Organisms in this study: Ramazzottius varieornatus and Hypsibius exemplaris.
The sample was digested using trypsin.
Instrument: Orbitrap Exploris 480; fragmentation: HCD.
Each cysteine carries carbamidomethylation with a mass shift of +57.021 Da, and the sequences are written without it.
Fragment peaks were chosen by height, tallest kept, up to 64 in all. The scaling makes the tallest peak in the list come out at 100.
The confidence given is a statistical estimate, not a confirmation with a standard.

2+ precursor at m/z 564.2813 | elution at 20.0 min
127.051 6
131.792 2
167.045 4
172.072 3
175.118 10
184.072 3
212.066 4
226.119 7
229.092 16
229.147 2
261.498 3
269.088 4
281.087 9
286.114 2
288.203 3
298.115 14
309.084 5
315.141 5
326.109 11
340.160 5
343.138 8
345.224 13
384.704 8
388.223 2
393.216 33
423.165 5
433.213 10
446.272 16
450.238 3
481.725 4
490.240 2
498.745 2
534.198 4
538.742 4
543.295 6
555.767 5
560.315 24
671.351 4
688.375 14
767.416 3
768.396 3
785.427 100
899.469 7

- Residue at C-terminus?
  R, that is, arginine.

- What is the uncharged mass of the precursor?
  From (m/z − 1.00728) × 2 we get 1126.548 Da.

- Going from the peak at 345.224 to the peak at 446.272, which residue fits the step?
  Gap: 101.048 | Match: threonine (T) | Residue mass: 101.048

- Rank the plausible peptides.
  GGNNPQNTGIR (firm, 99%)

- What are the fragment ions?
  GN internal at 172.07, y1 at 175.12, b3-17 at 212.07, PQ internal at 226.12, b3 at 229.09, GNN internal at 286.11, y2 at 288.20, a4 at 315.14, b4-17 at 326.11, NPQ internal at 340.16, b4 at 343.14, y3 at 345.22, y7-17(2+) at 384.70, y7(2+) at 393.22, b5-17 at 423.17, y4 at 446.27, y8(2+) at 450.24, y9-17(2+) at 498.75, precursor-17(2+) at 555.77, y5 at 560.32, y6-17 at 671.35, y6 at 688.38, y7-18 at 767.42, y7-17 at 768.40, y7 at 785.43, y8 at 899.47

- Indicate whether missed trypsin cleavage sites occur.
  No missed sites.

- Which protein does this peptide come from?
  Uncharacterized protein (RvY_00485-1, A0A1D1UDW2, Ramazzottius varieornatus), residues 79 to 89.